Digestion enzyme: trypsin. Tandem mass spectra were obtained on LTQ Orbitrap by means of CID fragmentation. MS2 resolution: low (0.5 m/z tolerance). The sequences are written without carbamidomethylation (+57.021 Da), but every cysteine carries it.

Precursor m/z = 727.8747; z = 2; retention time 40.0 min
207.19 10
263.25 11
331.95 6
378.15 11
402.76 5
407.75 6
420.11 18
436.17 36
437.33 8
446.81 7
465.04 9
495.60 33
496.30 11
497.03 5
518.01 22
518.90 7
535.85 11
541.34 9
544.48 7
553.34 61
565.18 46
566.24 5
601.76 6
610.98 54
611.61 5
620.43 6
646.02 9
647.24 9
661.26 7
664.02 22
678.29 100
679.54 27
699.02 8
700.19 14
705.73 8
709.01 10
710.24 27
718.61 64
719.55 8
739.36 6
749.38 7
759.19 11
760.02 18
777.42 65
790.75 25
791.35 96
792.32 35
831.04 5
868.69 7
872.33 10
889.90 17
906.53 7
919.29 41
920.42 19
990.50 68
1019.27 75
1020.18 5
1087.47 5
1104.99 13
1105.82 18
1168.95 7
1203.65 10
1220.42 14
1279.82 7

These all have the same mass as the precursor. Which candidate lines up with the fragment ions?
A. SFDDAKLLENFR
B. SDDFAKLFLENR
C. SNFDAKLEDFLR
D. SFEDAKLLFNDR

The answer is A.

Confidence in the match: near certain
Peak labels:
436.17: y3 +NFR
565.18: y4 +E
678.29: y5 +L
791.35: y6 +L
919.29: y7 +K
990.50: y8 +A
495.60: y8^2
553.34: y9^2 +D
1220.42: y10 +D
610.98: y10^2
465.04: b4
664.02: b6 +AK
777.42: b7 +L
1019.27: b9 +LE
661.26: y5-NH3
1087.47: y9-H2O
601.76: y10-H2O^2
331.95: b3-H2O
518.01: b5-H2O
759.19: b7-H2O
872.33: b8-H2O
207.19: a2
749.38: a7
718.61: p-H2O^2
437.33: y3 iso1
518.90: b5-H2O iso1
566.24: y4 iso1
792.32: y6 iso1
920.42: y7 iso1
1020.18: b9 iso1